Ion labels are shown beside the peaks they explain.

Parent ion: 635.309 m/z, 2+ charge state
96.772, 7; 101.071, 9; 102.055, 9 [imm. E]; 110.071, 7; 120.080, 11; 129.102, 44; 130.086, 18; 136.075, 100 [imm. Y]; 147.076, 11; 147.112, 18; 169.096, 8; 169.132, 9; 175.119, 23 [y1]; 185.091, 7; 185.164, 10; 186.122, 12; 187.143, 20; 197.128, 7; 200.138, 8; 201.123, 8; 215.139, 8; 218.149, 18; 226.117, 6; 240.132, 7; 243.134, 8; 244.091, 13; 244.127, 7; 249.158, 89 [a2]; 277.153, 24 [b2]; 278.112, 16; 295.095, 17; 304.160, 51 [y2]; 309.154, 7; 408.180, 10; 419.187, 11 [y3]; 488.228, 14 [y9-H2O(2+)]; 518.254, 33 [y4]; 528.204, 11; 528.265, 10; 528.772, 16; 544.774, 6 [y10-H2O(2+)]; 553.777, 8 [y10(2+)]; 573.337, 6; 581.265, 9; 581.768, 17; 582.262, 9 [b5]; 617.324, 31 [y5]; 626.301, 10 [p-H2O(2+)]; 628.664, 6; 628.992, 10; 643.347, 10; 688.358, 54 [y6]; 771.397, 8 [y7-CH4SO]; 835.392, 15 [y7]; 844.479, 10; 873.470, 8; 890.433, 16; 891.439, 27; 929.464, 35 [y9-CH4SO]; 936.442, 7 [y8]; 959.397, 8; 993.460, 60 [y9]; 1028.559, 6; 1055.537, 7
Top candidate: YLGTM(ox)AVVDER
Confidence in the match: 99%
Modified residues: oxidation on M5; Chemical formula: C54H88N14O19S; Monoisotopic mass: 1268.6071 Da; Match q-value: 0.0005; Measured neutral mass: 1268.603 Da; Residues whose order the peaks leave open: none

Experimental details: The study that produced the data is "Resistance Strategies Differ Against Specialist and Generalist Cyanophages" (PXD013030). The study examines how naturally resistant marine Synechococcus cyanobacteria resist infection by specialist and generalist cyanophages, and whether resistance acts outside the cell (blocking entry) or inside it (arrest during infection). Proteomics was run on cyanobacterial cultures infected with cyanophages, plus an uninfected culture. Recorded for this sample: organism: Synechococcus; treatment: cyanophage infection. Protease used: trypsin. The peptide ions were fragmented by HCD; the mass spectrometer was Q Exactive.